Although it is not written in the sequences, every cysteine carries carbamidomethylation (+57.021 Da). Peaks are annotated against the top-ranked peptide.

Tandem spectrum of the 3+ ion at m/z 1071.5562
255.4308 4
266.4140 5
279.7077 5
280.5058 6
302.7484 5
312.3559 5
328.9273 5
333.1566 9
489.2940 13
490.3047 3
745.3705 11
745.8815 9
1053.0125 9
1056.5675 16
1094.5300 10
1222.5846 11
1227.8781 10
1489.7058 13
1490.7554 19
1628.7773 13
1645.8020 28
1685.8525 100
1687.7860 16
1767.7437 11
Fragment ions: y3 489.2940, y13²⁺ 745.3705, y15 1685.8525, b3 333.1566
Leading candidate: FGQLNSIIANAGVLEPVGPIESTSVDDWKR
Estimated confidence: 0.60
Other candidates: -

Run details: Sample: Candida albicans. Recorded for this sample: strain: T0; genotype: wild type; material: cells; medium: YPD; time: exponential phase (OD 1.0-1.5). The protease here was trypsin. Tandem mass spectra were obtained on Q Exactive.